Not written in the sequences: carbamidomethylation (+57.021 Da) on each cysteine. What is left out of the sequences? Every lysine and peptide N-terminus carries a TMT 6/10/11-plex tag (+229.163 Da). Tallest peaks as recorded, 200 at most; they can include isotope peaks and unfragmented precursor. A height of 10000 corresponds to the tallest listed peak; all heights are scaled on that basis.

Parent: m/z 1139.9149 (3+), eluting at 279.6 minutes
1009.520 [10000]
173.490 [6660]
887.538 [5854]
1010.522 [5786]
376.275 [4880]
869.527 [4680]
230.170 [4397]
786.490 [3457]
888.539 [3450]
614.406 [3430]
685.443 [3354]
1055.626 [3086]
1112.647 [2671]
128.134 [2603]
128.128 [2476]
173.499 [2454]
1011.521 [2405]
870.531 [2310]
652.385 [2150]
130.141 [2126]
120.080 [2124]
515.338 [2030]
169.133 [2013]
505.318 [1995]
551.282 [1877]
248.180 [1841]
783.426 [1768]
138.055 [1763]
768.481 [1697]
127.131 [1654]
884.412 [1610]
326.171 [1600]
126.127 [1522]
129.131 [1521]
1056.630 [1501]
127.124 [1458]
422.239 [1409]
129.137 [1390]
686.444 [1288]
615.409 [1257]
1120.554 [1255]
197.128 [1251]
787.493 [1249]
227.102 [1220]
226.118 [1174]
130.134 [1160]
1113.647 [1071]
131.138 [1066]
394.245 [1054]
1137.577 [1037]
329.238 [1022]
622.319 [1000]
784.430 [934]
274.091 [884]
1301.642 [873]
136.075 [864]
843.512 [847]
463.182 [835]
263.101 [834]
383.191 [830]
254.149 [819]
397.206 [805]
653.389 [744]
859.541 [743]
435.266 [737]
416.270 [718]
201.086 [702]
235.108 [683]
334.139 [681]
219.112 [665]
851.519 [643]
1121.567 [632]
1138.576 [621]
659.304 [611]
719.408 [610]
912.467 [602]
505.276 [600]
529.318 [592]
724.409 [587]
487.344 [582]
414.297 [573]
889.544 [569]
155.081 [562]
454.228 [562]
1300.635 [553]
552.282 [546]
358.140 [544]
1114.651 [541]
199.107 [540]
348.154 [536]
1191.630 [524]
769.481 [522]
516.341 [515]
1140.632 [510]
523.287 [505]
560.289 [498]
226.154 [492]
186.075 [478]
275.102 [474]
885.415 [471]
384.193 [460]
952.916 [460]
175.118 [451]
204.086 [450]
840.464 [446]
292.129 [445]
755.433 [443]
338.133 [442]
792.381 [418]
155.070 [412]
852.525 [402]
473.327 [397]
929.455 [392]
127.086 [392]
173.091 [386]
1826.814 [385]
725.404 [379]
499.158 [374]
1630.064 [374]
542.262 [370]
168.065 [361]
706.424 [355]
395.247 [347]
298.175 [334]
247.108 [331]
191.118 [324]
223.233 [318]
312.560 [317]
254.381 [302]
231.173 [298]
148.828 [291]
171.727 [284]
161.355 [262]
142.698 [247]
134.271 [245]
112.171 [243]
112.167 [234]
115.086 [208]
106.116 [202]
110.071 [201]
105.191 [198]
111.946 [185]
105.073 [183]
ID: VSVVATTPAGPVEAFDFAEYQPEMFEK (99%)
Modifications: only the fixed ones
Calculated monoisotopic mass: 3416.7256 Da
Error: -0.8 ppm
Backbone bonds with an ion: 17 of 26
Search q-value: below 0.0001
Observed mass: 3416.723 Da
Annotated peaks: 120.080 immonium F, 126.127 reporter ion, 127.086 int. GP-CO, 127.124 reporter ion, 127.131 reporter ion, 128.128 reporter ion, 128.134 reporter ion, 129.131 reporter ion, 129.137 reporter ion, 130.134 reporter ion, 130.141 reporter ion, 131.138 reporter ion, 136.075 immonium Y, 155.081 int. GP, 169.133 int. PV-CO, 173.091 int. AT, 191.118 int. AF-CO, 197.128 int. PV, 199.107 int. TP, 201.086 int. EA, 219.112 int. AF, 226.118 int. QP, 227.102 int. PE, 230.170 intact tag, 231.173 intact tag 13C, 235.108 int. FD-CO, 254.149 int. GPV, 263.101 int. FD, 292.129 int. YQ, 326.171 int. PVE, 329.238 b1, 334.139 int. AFD, 348.154 int. EAF, 358.140 int. PEM, 376.275 y1, 383.191 int. GPVE, 384.193 int. GPVE 13C, 397.206 int. PVEA, 416.270 b2, 422.239 int. PAGPV, 463.182 int. EAFD, 487.344 a3, 505.318 y2, 515.338 b3, 516.341 b3 13C, 551.282 int. PAGPVE, 552.282 int. PAGPVE 13C, 560.289 y7-H2O++, 614.406 b4, 615.409 b4 13C, 652.385 y3, 653.389 y3 13C, 659.304 int. PVEAFD, 685.443 b5, 686.444 b5 13C, 768.481 b6-H2O, 769.481 b6-H2O 13C, 783.426 y4, 784.430 y4 13C, 786.490 b6, 787.493 b6 13C, 859.541 a7, 869.527 b7-H2O, 870.531 b7-H2O 13C, 887.538 b7, 888.539 b7 13C, 889.544 b7 13C2, 912.467 y5, 1009.520 y6, 1010.522 y6 13C, 1011.521 y6 13C2, 1055.626 b9, 1056.630 b9 13C, 1112.647 b10, 1113.647 b10 13C, 1114.651 b10 13C2, 1120.554 y7-NH3, 1121.567 y7-NH3 13C, 1137.577 y7, 1138.576 y7 13C, 1300.635 y8, 1301.642 y8 13C

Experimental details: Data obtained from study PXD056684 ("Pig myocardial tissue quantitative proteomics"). Material from Sus scrofa domesticus was analysed. Recorded for this sample: strain: Large White; material: myocardial tissue. Cleavage enzyme: trypsin. Mass spectrometer Orbitrap Fusion, fragmentation HCD.